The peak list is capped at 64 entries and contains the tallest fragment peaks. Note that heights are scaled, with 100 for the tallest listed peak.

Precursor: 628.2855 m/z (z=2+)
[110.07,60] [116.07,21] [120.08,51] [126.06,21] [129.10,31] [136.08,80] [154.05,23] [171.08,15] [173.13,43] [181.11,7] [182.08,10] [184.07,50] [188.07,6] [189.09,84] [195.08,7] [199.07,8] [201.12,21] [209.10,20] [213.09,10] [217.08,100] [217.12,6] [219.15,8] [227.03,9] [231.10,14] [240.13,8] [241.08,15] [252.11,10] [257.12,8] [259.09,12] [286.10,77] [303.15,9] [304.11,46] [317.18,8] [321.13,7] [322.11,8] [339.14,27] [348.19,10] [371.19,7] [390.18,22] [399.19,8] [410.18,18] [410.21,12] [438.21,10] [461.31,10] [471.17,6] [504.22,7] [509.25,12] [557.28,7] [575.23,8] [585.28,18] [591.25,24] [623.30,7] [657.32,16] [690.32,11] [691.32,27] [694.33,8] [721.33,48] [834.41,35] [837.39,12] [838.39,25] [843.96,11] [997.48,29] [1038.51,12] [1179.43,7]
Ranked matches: {"EEYLYRYGY": "very high, 99%"}
Mods: none
Chemical formula: C60H78N12O18
Mass error: +0.6 ppm
Matched intensity: 18%
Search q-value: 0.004
Protein: Matrix metalloproteinase-9 (MMP9, P14780)
Location: 46-54
Neutral mass: 1254.556 Da
Peaks accounted for: Y immonium = 136.08, y1 = 182.08, a2 = 231.10, b2-H2O = 241.08, b2 = 259.09, y5 = 721.33, y6 = 834.41, y7 = 997.48
Probably co-isolated: SESLFVSNHAY/2 at m/z 627.29, with b2 = 217.08, b3 = 304.11, y3 = 390.18, y4 = 504.22, y5 = 591.25, y6 = 690.32, y7 = 837.39

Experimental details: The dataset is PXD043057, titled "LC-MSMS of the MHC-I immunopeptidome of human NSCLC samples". The specimen is from Homo sapiens. Was there a digestion step? No, the peptides were measured without protease treatment. Instrument of acquisition: orbitrap.